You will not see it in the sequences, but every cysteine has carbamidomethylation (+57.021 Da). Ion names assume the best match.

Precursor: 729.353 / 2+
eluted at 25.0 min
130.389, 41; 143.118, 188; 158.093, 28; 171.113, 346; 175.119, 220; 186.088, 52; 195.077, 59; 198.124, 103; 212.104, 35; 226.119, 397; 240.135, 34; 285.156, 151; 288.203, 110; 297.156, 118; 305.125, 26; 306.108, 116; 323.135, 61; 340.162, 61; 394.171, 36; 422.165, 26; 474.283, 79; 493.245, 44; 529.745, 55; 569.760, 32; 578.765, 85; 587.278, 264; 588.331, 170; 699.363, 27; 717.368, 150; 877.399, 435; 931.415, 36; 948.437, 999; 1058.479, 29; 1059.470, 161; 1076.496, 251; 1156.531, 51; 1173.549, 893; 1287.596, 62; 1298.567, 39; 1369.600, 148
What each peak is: {"y1": 175.119, "y2": 288.203, "y3": 474.283, "y4": 588.331, "y5": 717.368, "y6": 877.399, "y7": 948.437, "y8": 1076.496, "y9": 1173.549, "y9 2+": 587.278, "y10": 1287.596, "b2": 171.113, "b3": 285.156, "y1-NH3": 158.093, "y5-H2O": 699.363, "y7-NH3": 931.415, "y8-H2O": 1058.479, "y8-NH3": 1059.470, "y8-H2O 2+": 529.745, "y9-NH3": 1156.531, "y9-NH3 2+": 578.765, "b5-NH3": 493.245, "a2": 143.118, "internal-AN": 186.088, "internal-PQ-CO": 198.124, "internal-NP": 212.104, "internal-PQ": 226.119, "internal-PQA": 297.156, "internal-NPQ": 340.162}
Possible peptides:
1) VANPQACENWLR 0.99
Mods: only the fixed ones; Calculated monoisotopic mass: 1456.6881 Da; Share of listed intensity explained: 90%; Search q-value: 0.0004; Source protein: Complement C1r subcomponent (C1R, P00736); Location: 614-625; Species: Homo sapiens

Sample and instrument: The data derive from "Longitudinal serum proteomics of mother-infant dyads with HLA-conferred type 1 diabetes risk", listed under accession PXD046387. Sample source (organism): Homo sapiens. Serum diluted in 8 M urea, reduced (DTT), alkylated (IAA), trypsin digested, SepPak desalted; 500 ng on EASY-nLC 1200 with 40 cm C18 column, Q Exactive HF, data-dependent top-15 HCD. Sample conditions: material: serum; clinical group: HLA-conferred type 1 diabetes risk. Protease used: trypsin. Fragmentation: HCD; instrument: Q Exactive HF.